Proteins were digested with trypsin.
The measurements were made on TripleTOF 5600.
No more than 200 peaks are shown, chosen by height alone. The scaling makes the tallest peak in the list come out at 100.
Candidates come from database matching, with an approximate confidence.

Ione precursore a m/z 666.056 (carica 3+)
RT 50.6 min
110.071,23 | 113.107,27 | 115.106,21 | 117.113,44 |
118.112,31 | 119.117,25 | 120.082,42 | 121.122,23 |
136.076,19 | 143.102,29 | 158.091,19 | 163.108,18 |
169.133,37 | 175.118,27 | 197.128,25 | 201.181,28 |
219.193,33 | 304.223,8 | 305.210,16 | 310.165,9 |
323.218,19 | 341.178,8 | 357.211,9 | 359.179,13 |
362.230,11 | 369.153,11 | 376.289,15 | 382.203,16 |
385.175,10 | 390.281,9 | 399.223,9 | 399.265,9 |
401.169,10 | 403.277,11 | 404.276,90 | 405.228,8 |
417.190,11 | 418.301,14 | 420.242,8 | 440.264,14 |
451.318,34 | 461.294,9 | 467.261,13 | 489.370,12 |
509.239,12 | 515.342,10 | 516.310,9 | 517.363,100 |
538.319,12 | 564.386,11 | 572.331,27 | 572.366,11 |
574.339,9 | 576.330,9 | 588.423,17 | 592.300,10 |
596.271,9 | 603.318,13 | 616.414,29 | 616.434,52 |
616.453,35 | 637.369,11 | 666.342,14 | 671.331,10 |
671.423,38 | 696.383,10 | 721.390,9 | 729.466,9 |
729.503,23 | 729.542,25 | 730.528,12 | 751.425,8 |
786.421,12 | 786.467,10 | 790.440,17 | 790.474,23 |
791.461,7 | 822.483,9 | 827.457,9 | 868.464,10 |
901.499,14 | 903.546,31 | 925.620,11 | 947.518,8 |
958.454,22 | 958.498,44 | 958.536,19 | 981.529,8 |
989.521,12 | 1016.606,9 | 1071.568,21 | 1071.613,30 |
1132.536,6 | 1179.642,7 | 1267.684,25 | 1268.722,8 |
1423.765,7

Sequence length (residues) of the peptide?
16 residues in total.

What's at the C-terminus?
Arginine, i.e. R.

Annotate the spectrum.
175.12 (y1+) | 515.34 (y4+) | 572.37 (y5+) | 671.42 (y6+) | 786.47 (y7+) | 901.50 (y8+) | 958.50 (y9+) | 1071.57 (y10+) | 1267.68 (y12+) | 404.28 (b1+) | 517.36 (b2+) | 616.43 (b3+) | 729.50 (b4+) | 925.62 (b6+) | 158.09 (y1-NH3+) | 399.22 (y3-NH3+) | 376.29 (a1+) | 489.37 (a2+) | 588.42 (a3+) | 401.17 (internal IGDD) | 305.21 (cleaved tag) | 113.11 (tag reporter) | 115.11 (tag reporter) | 117.11 (tag reporter) | 118.11 (tag reporter) | 119.12 (tag reporter) | 121.12 (tag reporter)

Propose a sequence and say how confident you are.
(+304.21)-VIVLPVIGDDVGVQLR 99%

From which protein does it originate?
AMP-dependent synthetase/ligase domain-containing protein (Ahy_B03g061726, A0A444ZRM5), residues 306 to 321; number of other genes with the same peptide: 1.

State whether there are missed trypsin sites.
No site was missed.

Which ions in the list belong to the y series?
y1, y4, y5, y6, y7, y8, y9, y10 and y12.

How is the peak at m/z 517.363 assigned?
m/z 517.363 is identified as b2+, representing the first 2 residues (VI), charge 1+.